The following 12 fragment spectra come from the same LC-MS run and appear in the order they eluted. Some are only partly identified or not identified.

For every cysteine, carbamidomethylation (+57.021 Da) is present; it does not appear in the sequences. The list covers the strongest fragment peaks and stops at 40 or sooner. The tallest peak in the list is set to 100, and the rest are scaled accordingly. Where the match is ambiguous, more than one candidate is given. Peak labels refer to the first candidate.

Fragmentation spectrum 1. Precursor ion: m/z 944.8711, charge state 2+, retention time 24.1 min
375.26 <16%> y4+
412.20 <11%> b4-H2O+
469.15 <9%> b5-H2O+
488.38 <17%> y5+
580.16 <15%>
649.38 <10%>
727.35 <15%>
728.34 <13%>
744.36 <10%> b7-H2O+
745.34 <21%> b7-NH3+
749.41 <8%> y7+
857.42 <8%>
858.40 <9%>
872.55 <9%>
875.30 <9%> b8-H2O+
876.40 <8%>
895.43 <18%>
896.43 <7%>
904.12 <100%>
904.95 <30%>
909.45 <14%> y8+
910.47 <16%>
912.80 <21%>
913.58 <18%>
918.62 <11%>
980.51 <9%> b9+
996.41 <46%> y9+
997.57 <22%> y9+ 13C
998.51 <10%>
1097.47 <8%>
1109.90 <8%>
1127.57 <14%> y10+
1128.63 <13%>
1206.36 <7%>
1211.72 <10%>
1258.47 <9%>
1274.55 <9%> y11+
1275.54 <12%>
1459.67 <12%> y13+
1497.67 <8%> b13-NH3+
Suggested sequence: QGEN[Deamidated]GQM[Oxidation]MSCTCLGNGK (medium); else Q[Deamidated]GENGQM[Oxidation]MSCTCLGNGK (very low); else QGENGQ[Deamidated]M[Oxidation]MSCTCLGNGK (very low)
The peaks do not settle the modification site.
Observed mass: 1887.728 Da

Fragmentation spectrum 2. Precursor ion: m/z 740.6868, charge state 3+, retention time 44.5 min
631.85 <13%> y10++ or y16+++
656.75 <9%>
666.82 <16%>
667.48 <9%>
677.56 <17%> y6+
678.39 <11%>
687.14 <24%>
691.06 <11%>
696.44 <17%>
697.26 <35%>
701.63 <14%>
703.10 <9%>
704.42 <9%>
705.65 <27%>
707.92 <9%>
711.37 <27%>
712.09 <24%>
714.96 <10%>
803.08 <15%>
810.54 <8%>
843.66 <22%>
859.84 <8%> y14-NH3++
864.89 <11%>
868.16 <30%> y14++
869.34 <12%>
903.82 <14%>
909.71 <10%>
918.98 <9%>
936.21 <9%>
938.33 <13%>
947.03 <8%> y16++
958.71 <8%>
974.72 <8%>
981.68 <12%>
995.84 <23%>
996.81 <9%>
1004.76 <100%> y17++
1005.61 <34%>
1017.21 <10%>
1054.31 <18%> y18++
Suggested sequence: IVS[Formyl]SAMEPDREYHFGQAVR (medium); else [Formyl]-IVSSAMEPDREYHFGQAVR (very low); else IVSS[Formyl]AMEPDREYHFGQAVR (very low)
The peaks do not settle the modification site.
Observed mass: 2219.039 Da

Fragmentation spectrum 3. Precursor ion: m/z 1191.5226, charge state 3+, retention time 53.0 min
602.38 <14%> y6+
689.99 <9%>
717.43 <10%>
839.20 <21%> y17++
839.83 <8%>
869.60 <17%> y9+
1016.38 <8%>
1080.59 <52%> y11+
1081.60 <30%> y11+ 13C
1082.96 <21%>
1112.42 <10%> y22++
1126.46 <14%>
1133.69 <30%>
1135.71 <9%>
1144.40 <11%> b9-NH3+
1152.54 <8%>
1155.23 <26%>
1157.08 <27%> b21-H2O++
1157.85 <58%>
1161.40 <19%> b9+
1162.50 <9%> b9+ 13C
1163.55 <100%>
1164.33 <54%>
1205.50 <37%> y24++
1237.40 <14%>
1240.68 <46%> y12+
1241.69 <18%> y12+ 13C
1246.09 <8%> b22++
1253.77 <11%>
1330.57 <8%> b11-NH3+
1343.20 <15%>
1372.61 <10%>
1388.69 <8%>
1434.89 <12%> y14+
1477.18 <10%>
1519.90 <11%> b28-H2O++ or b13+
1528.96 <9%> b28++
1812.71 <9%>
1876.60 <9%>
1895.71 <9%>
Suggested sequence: QCRPNGM[Oxidation]WDGETAVCDN[Deamidated]GAGHCPNPGISLGAVR picked at isotope +2 (medium); else QCRPN[Deamidated]GM[Oxidation]WDGETAVCDNGAGHCPNPGISLGAVR picked at isotope +2 (very low); else QCRPNGM[Oxidation]WDGETAVCDNGAGHCPNPGISLGAVR picked at isotope +3 (very low)
The extra dalton could be deamidation or an isotope peak.
Observed mass: 3571.546 Da (M+2 peak)

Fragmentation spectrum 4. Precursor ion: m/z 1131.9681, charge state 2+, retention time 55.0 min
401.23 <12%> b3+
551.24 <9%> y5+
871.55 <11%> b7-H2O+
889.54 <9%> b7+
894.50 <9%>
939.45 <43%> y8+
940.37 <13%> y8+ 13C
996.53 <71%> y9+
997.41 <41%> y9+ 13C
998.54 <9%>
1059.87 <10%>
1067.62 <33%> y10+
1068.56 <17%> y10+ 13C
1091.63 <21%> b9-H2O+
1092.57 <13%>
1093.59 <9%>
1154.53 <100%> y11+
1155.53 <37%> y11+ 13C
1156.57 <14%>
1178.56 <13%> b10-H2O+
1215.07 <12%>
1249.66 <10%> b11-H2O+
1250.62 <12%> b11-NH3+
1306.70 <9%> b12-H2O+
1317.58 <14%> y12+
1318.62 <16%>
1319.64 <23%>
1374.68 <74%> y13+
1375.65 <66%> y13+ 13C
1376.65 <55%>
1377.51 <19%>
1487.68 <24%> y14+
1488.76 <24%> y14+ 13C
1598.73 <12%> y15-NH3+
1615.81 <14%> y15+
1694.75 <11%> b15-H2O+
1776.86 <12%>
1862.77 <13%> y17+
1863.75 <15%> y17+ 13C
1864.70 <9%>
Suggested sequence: [Formyl]-KEDSCQLGYSAGPCMGMTSR (medium); else K[Formyl]EDSCQLGYSAGPCMGMTSR (very low)
The peaks do not settle the modification site.
Observed mass: 2261.922 Da

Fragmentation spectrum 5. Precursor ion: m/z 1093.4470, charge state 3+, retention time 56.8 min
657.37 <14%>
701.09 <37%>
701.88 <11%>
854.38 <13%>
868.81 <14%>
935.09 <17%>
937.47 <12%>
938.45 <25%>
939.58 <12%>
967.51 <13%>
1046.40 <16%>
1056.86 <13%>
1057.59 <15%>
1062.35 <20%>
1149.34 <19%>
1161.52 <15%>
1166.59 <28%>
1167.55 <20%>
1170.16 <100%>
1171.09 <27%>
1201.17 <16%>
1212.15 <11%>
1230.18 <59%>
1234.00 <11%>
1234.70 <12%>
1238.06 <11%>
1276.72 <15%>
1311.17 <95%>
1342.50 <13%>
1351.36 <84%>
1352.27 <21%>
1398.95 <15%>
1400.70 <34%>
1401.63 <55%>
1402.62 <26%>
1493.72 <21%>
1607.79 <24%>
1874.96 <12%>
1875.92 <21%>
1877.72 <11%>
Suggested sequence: no reliable match
Observed mass: 3277.319 Da

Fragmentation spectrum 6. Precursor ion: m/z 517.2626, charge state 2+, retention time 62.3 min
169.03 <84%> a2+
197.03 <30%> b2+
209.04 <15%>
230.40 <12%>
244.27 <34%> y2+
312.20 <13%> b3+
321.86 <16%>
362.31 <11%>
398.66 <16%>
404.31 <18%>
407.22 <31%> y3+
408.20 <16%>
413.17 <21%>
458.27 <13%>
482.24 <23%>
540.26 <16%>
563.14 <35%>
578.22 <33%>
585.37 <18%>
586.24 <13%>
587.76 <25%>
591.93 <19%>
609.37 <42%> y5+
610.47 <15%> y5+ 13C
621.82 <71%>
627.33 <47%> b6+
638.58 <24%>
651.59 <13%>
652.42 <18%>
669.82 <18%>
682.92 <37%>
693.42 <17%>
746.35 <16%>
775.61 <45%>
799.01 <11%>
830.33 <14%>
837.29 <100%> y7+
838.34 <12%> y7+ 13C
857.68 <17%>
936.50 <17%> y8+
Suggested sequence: PVDLSDYPK (high)
Elemental formula: C47H72N10O16
Matched intensity: 41%
Bond coverage: 6 of 8
Observed mass: 1032.511 Da
Specificity: one end was not made by the enzyme

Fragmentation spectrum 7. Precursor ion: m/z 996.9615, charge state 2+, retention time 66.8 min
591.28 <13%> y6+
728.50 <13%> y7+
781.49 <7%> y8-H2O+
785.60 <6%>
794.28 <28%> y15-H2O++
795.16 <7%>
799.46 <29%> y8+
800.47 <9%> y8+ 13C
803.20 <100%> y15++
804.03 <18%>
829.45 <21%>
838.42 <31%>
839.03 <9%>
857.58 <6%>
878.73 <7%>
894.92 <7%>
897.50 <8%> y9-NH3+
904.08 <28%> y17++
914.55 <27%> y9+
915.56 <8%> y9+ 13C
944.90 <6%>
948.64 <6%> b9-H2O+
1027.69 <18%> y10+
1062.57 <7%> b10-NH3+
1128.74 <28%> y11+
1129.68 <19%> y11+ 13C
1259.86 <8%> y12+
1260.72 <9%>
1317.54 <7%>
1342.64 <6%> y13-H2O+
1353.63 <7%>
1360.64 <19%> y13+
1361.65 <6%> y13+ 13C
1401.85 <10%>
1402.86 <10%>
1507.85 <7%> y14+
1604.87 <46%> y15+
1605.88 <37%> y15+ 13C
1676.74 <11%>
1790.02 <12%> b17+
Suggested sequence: SVMAPFTMTIDAHTNGN[Deamidated]GK (medium); else SVMAPFTMTIDAHTN[Deamidated]GNGK (very low)
The peaks do not settle the modification site.
Observed mass: 1991.908 Da

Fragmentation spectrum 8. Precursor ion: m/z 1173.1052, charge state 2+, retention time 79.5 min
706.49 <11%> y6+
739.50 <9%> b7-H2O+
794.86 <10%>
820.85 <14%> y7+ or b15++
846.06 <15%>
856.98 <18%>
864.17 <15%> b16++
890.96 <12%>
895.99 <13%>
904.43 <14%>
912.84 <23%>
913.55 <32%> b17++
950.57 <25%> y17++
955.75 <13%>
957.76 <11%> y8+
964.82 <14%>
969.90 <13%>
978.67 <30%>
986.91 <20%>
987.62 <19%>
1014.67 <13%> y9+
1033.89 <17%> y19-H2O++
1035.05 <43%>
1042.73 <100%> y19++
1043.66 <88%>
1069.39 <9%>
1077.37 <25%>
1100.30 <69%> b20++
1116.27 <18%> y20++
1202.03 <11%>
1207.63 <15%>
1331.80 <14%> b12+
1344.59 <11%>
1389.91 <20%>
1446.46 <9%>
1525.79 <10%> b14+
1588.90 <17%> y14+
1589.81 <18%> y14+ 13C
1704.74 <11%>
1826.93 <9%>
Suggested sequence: NFPSPVDAAFRQ[Deamidated]GHNSVFLIK (fairly high); else NFPSPVDAAFRQGHN[Deamidated]SVFLIK (very low)
The peaks do not settle the modification site.
Elemental formula: C108H161N29O30
Matched intensity: 46%
Bond coverage: 11 of 20
Observed mass: 2344.196 Da

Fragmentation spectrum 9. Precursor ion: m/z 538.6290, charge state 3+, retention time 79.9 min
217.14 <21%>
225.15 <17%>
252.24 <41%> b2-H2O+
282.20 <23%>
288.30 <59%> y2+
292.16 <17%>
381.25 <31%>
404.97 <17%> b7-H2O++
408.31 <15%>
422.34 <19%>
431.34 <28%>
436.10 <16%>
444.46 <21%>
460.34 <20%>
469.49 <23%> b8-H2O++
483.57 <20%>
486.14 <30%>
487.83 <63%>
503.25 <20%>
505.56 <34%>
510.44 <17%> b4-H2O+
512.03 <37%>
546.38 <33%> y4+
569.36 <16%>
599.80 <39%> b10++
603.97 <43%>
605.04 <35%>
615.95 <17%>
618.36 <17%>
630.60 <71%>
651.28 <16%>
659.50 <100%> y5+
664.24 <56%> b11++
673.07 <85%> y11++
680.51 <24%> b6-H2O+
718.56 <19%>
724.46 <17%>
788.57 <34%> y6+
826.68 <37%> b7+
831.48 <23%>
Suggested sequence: [Formyl]-LKEEIGKELEELR (medium); else LK[Formyl]EEIGKELEELR (very low)
The peaks do not settle the modification site.
Observed mass: 1612.865 Da

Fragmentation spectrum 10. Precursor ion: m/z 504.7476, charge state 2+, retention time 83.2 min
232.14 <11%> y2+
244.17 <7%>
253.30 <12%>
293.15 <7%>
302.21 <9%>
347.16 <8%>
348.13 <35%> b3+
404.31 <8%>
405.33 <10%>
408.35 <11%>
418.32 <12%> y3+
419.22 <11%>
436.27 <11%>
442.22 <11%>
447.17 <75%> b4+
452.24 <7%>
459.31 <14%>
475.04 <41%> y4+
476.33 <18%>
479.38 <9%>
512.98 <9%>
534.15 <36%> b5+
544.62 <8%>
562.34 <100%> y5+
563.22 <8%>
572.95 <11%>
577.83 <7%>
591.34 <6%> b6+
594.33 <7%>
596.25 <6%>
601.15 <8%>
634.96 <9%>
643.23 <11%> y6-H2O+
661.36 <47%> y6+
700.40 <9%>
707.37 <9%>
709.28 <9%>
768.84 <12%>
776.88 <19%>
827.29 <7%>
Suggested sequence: [Formyl]-VGYVSGWGR (fairly high)
Elemental formula: C46H65N13O13
Matched intensity: 57%
Bond coverage: 5 of 8
Observed mass: 1007.481 Da

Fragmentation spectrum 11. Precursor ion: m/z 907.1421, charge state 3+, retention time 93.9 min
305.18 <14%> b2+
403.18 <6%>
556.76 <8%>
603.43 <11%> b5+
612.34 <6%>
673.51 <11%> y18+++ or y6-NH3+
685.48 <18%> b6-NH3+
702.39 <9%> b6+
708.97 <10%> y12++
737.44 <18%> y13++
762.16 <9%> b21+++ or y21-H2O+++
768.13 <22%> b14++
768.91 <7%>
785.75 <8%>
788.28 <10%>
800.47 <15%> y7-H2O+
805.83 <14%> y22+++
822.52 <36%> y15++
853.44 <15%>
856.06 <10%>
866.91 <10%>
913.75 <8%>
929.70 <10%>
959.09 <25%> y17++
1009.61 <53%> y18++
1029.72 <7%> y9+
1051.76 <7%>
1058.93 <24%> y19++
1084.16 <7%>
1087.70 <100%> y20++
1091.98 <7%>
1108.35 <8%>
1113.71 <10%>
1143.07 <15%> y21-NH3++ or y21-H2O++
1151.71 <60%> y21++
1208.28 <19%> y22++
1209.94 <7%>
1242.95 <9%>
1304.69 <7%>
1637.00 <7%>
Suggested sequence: [Formyl]-YILQGVTSWGLGCARPNKPGVYVR (low)
Observed mass: 2718.404 Da

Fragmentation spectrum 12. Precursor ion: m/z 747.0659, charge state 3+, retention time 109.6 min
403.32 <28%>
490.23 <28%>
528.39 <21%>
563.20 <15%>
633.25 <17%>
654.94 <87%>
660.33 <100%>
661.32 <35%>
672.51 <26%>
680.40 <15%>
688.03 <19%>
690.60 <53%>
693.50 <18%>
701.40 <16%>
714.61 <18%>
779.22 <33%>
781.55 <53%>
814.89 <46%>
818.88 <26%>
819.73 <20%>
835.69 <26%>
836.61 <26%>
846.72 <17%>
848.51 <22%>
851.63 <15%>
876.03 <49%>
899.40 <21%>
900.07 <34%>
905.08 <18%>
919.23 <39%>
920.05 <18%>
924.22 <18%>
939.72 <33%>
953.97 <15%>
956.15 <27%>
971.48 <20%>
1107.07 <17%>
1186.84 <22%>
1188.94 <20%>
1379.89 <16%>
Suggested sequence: none found
Observed mass: 2238.176 Da

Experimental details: This one is from Homo sapiens. Sample conditions: material: blood plasma, immunodepleted of 14 abundant proteins. The protein sample was treated with trypsin for digestion. These are CID spectra acquired on LTQ Orbitrap Elite. Fragment masses are of low resolution, good to about 0.5 m/z.